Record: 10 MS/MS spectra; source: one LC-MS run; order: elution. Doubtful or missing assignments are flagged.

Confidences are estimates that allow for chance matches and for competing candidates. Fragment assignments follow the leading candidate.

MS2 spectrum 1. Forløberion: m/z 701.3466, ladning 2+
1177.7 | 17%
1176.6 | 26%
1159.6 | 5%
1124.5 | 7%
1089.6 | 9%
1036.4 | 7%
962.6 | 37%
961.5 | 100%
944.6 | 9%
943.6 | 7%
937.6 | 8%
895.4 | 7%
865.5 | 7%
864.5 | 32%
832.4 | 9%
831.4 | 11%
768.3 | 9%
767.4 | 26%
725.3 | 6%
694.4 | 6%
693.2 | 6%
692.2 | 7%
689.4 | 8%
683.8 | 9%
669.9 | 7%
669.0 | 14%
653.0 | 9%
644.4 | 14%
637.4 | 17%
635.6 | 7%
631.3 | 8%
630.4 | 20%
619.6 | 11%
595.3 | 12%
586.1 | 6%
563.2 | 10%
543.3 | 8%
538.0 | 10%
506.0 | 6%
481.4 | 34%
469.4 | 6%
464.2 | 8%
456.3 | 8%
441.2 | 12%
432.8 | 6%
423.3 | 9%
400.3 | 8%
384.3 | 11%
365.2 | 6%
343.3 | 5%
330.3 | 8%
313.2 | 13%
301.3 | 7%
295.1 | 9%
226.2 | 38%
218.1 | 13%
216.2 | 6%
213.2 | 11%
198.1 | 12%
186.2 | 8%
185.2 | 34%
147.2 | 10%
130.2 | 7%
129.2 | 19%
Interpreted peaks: a2 198.1; b2 226.2; b3-H2O 295.1; b3 313.2; y7++ 384.3; b4-H2O 423.3; y8++ 432.8; b4 441.2; y4 456.3; y9++ 481.4; y5 543.3; y6 630.4; y6 isotope 631.3; y12++ 653.0; y7 767.4; y7 isotope 768.3; y8 864.5; y8 isotope 865.5; y9-H2O 943.6; y9-NH3 944.6; y9 961.5; y9 isotope 962.6; y10 1089.6; y11-NH3 1159.6; y11 1176.6; y11 isotope 1177.7
Suggested sequence: PQSQPPHSSPSPR
P(correct): 99%
Modified residues: none
Precursor neutral mass: 1400.679 Da
Order not shown by the fragments: P10-R13

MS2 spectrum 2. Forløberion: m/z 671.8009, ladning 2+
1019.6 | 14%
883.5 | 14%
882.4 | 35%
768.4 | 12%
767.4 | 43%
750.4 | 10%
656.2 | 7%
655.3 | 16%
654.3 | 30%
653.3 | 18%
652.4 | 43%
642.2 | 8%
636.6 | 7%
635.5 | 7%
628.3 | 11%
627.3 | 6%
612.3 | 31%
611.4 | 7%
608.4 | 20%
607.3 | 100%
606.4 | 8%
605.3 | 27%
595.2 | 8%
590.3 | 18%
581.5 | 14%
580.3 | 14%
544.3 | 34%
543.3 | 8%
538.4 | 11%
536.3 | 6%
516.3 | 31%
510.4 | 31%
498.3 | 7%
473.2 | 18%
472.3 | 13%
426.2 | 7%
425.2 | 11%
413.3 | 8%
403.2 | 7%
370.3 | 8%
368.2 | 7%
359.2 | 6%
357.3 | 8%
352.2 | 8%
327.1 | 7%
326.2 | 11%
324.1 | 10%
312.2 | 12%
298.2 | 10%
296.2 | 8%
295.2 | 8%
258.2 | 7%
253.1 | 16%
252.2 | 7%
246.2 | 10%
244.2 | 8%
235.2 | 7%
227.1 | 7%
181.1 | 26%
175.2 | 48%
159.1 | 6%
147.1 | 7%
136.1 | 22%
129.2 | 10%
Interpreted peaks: y1 175.2; y2-NH3 295.2; a2 296.2; y2 312.2; b2 324.1; b6++ 403.2; y3 425.2; y8++ 510.4; b8++ 516.3; y4 538.4; y9++ 590.3; y5 652.4; y5 isotope 653.3; y6-NH3 750.4; y6 767.4; y6 isotope 768.4; y7 882.4; y7 isotope 883.5; y8 1019.6
Suggested sequence: YC[+57.0215]HDN[+0.9840]NIIHR
P(correct): 65%
Also possible: YC[+57.0215]HDNN[+0.9840]IIHR (prob. 30%)
Too few site-determining ions to place the modification firmly.
Protein: Peripheral plasma membrane protein CASK (CASK, O14936)
Precursor neutral mass: 1341.587 Da

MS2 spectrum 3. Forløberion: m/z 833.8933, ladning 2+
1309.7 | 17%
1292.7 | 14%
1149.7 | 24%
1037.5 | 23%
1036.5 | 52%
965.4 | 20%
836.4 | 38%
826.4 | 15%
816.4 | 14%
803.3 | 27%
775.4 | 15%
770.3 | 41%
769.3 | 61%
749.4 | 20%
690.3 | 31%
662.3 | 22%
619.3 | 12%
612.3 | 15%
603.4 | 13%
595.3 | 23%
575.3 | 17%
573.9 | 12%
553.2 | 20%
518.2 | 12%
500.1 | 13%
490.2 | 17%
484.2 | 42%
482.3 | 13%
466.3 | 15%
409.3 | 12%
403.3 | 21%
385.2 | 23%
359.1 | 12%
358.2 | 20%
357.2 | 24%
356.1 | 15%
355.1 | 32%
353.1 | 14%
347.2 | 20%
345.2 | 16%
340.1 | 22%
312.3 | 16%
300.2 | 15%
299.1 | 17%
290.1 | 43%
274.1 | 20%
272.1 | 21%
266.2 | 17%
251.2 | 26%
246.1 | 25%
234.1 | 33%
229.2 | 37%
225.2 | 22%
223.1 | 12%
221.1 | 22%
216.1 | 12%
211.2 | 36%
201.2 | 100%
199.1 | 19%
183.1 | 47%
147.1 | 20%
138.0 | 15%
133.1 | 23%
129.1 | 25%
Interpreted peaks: y1-H2O 129.1; y1 147.1; a2 201.2; b2-H2O 211.2; y2-H2O 216.1; b2 229.2; y2 234.1; b3-H2O 340.1; y3 347.2; y4-H2O 466.3; y4 484.2; a4 490.2; b4-H2O 500.1; b4 518.2; y10++ 575.3; y5-NH3 595.3; a5 603.4; y5 612.3; y6 749.4; y13++ 769.3; a7 803.3; y7 836.4; y8 965.4; y9 1036.5; y10 1149.7; y11 1309.7
Suggested sequence: EVEC[+57.0215]LAESHQHLSK
P(correct): 99%
Modified residues: carbamidomethylation on C4
Precursor neutral mass: 1665.772 Da
Cleavage: one end was not made by the enzyme
Order not shown by the fragments: none

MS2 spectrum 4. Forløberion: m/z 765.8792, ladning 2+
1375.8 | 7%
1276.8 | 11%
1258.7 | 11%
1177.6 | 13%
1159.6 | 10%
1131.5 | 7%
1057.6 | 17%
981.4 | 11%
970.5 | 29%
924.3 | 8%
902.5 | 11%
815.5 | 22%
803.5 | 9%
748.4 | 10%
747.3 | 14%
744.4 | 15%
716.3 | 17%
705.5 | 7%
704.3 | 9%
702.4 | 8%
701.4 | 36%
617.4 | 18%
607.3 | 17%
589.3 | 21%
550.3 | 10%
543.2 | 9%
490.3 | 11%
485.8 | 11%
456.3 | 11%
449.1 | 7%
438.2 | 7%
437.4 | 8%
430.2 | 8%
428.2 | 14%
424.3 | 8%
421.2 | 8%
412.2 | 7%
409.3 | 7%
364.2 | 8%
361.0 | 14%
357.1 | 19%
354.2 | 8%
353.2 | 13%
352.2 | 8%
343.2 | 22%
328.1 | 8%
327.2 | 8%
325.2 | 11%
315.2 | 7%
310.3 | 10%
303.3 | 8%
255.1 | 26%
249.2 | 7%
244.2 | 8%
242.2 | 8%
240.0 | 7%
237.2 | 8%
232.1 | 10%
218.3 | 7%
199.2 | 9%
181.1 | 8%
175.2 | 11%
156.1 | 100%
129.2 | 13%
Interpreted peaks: y1 156.1; b2-H2O 199.2; y2-H2O 237.2; y2 255.1; b4-H2O 343.2; y3 354.2; y8-H2O++ 428.2; y8++ 437.4; b5-H2O 456.3; y9++ 485.8; b6-H2O 543.2; y5 550.3; y6-H2O or b12++ 589.3; y6 607.3; y14++ 701.4; y7 744.4; b9 924.3; y9 970.5; b10 981.4; y10 1057.6; b12-H2O 1159.6; b12 1177.6; b13 1276.8; b14 1375.8
Suggested sequence: ESGSLSPEHGPVVVH
P(correct): 99%
Modified residues: none
Protein: Tyrosine-protein phosphatase non-receptor type 1 (PTPN1, P18031)
Precursor neutral mass: 1529.744 Da
Cleavage: one end was not made by the enzyme
Order not shown by the fragments: S2-L5, P11-V12

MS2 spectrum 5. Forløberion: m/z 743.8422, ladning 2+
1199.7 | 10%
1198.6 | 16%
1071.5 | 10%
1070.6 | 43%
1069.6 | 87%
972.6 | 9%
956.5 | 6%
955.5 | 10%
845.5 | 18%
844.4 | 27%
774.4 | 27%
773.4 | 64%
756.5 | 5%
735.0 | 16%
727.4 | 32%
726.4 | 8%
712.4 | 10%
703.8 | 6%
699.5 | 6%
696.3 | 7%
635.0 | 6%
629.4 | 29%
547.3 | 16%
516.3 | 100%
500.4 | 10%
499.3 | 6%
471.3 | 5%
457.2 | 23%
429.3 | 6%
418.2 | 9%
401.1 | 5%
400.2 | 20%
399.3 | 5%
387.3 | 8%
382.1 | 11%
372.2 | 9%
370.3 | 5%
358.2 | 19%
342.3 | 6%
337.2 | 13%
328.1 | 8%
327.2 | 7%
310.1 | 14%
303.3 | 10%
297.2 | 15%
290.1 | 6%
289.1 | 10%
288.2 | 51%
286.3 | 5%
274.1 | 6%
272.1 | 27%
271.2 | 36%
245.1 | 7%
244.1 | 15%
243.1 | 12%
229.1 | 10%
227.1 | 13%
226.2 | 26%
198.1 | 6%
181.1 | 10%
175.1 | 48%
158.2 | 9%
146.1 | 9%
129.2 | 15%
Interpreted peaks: y1 175.1; b2-H2O 271.2; y2-NH3 286.3; b2 289.1; y2 303.3; y6++ 387.3; y3-NH3 399.3; b3-H2O 400.2; b3 418.2; y4 547.3; b6-H2O 696.3; p-H2O++ 735.0; y6-NH3 756.5; y6 773.4; y6 isotope 774.4; y7 844.4; y7 isotope 845.5; y8-NH3 955.5; y8-NH3 isotope 956.5; y8 972.6; y9 1069.6; y9 isotope 1070.6; y10 1198.6; y10 isotope 1199.7
Suggested sequence: QC[+57.0215]EPQAPEMLQR
P(correct): 99%
Modified residues: carbamidomethylation on C2
Protein: Nuclear factor NF-kappa-B p100 subunit (NFKB2, Q00653)
Precursor neutral mass: 1485.670 Da
Cleavage: one end was not made by the enzyme
Order not shown by the fragments: Q1-C2, P7-E8, M9-L10

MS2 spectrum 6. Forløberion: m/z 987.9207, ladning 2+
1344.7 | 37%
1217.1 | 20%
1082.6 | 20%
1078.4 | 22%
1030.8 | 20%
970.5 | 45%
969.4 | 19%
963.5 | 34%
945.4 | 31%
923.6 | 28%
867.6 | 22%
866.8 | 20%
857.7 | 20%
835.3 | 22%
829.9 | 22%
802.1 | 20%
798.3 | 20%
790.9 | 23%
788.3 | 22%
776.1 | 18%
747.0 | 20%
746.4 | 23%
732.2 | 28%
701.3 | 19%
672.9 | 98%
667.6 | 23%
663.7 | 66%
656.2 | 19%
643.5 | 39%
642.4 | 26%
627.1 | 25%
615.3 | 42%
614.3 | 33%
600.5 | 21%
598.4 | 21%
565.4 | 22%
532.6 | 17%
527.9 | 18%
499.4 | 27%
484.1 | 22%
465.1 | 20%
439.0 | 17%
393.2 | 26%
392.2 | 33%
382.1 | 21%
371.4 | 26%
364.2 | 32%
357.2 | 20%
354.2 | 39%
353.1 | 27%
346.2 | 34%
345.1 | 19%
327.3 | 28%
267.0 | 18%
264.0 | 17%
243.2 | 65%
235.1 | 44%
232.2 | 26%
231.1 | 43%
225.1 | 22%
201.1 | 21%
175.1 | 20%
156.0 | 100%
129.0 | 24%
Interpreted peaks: y1 156.0; y2-H2O 225.1; y2 243.2; b2 267.0; y3-H2O 353.1; a3 354.2; b3-H2O 364.2; y3 371.4; b3 382.1; y4 484.1; b9++ 615.3; b10++ 672.9; b5 701.3; y6 746.4; b6-H2O 798.3; y14++ 923.6; b7 945.4; y8 1030.8; b8 1082.6; b10 1344.7
Suggested sequence: EHDYRDEHFDFIQSH
P(correct): 99%
Modified residues: none
Protein: Cytoplasmic dynein 1 light intermediate chain 1 (DYNC1LI1, Q9Y6G9)
Precursor neutral mass: 1973.827 Da
Cleavage: one end was not made by the enzyme
Order not shown by the fragments: Y4-R5, D6-E7

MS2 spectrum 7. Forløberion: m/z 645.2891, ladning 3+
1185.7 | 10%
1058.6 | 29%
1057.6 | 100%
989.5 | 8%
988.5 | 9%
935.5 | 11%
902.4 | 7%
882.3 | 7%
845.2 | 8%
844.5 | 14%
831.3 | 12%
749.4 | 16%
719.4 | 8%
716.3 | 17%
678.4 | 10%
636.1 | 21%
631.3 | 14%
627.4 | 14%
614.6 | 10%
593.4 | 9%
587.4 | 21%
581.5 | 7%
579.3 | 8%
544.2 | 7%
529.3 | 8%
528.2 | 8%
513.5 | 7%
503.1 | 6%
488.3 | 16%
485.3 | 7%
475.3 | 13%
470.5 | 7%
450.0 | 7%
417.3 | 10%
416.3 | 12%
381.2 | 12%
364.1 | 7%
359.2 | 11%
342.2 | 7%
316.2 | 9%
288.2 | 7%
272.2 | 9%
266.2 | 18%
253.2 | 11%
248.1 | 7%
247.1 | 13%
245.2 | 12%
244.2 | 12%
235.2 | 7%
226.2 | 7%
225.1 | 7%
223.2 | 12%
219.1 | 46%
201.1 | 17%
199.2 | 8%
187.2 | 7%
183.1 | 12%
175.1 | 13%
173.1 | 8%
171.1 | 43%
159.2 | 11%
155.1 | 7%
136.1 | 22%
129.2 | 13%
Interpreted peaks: Y immonium 136.1; y1 175.1; a2 219.1; b2 247.1; b3-H2O 316.2; y3-NH3 342.2; y3 359.2; y7++ 416.3; y4 488.3; y9++ 529.3; y5 587.4; y10++ 593.4; y6 716.3; y12++ 719.4; b6 749.4; y7 831.3; y14++ 844.5; b14++ 845.2; y9 1057.6; y9 isotope 1058.6; y10 1185.7
Suggested sequence: DMSYDHKPEDEVELAR
P(correct): 99%
Modified residues: none
Protein: Protein phosphatase 1G (PPM1G, O15355)
Precursor neutral mass: 1932.845 Da
Cleavage: one end was not made by the enzyme
Order not shown by the fragments: D1-M2, S3-Y4, D5-H6, P8-E9

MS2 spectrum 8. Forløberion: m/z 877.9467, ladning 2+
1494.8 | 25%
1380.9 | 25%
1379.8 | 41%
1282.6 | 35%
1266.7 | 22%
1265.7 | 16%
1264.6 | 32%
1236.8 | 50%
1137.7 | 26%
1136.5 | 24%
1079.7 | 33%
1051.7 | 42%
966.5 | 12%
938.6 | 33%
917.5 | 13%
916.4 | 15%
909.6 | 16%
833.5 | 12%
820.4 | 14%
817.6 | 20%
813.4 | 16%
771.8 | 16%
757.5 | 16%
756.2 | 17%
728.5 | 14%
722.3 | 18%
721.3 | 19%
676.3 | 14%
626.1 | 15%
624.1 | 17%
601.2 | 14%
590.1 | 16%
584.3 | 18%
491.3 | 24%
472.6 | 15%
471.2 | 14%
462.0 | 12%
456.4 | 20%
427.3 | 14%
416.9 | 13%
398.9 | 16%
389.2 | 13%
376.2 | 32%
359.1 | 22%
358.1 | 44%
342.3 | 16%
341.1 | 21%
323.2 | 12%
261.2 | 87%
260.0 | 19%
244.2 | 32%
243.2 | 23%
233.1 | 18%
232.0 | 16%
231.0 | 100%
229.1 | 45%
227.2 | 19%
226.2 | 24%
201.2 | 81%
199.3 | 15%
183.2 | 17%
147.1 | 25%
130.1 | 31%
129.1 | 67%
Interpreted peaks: y1-H2O 129.1; y1 147.1; a2 201.2; b2 229.1; y2-H2O 243.2; y2-NH3 244.2; y2 261.2; b3 358.1; y3 376.2; b7++ 427.3; b4 471.2; y4 491.3; y5-H2O 601.2; y6 676.3; a6 728.5; b6 756.2; y14++ 820.4; b8 966.5; b9 1079.7; b10 1136.5; b11 1264.6; b11 isotope 1265.7; y11-H2O 1266.7; b12 1379.8; b12 isotope 1380.9; b13 1494.8
Suggested sequence: DLEIERPILGQN[+0.9840]DNK
P(correct): 98%
Modified residues: deamidation on N12
Protein: Protein NDRG3 (NDRG3, Q9UGV2)
Precursor neutral mass: 1753.879 Da
Order not shown by the fragments: E5-R6

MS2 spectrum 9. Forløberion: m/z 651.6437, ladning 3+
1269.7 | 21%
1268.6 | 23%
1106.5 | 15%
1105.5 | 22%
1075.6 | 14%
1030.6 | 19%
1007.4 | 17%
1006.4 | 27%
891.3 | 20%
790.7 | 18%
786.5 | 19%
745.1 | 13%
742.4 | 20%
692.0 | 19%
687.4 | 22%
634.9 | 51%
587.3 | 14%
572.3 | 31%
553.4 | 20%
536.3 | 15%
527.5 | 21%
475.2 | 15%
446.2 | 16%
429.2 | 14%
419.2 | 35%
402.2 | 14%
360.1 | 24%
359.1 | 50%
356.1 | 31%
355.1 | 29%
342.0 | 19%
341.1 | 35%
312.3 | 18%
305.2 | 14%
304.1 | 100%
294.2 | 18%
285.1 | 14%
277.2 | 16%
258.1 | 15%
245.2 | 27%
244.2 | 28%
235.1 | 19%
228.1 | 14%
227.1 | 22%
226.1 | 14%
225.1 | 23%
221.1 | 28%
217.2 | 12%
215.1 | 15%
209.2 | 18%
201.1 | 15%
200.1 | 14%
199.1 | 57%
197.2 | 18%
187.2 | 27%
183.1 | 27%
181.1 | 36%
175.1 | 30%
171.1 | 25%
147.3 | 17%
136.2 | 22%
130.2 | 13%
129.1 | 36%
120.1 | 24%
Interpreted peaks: F immonium 120.1; Y immonium 136.2; y1 175.1; a2 199.1; b2-H2O 209.2; b2 227.1; y2 304.1; b3-H2O 356.1; y3 419.2; y7++ 446.2; y13+++ 527.5; y9++ 553.4; b5 572.3; y10++ 634.9; y7 891.3; y8 1006.4; y8 isotope 1007.4; y9 1105.5; y9 isotope 1106.5; y10 1268.6; y10 isotope 1269.7
Suggested sequence: EPFPTIYVDSQKEN[+0.9840]ER
P(correct): 98%
Modified residues: deamidation on N14
Protein: Asparagine--tRNA ligase, cytoplasmic (NARS1, O43776)
Precursor neutral mass: 1951.909 Da
Order not shown by the fragments: E1-P2, P4-T5, S10-E13

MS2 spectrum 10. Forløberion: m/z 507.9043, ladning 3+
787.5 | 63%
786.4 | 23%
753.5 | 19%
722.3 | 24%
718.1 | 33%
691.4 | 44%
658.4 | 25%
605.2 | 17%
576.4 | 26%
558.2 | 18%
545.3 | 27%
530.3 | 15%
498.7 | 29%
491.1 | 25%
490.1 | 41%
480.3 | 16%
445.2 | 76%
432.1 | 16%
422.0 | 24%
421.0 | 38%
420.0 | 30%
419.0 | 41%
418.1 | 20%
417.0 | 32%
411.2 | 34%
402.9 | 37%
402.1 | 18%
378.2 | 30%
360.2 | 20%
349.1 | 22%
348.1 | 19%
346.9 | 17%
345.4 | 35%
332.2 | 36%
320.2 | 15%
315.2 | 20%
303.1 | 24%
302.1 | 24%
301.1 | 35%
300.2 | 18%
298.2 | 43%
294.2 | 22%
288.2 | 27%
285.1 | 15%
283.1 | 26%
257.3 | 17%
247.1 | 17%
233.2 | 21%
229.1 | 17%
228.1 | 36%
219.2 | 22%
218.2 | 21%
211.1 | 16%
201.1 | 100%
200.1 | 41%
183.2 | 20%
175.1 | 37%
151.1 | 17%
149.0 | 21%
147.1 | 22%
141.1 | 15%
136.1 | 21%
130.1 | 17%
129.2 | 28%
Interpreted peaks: y1 147.1; y2-H2O 200.1; y2 218.2; y3-NH3 315.2; y3 332.2; y7++ 402.9; b3 411.2; y10+++ 417.0; y4 445.2; a4 or b8-H2O++ 530.3; b4 558.2; y5 576.4; y6 691.4; b5 718.1
Suggested sequence: LC[+57.0215]HFC[+57.0215]IDMLNAK
P(correct): 99%
Modified residues: carbamidomethylation on C2 and carbamidomethylation on C5
Protein: Alpha-soluble NSF attachment protein (NAPA, P54920)
Precursor neutral mass: 1520.691 Da
Cleavage: one end was not made by the enzyme
Order not shown by the fragments: L1-C2

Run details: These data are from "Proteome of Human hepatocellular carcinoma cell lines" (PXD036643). This sample is of Homo sapiens origin. The digest was prepared with trypsin. MS2 spectra: HCD, acquired on Q Exactive HF. Expect fragment mass errors of up to 0.5 m/z.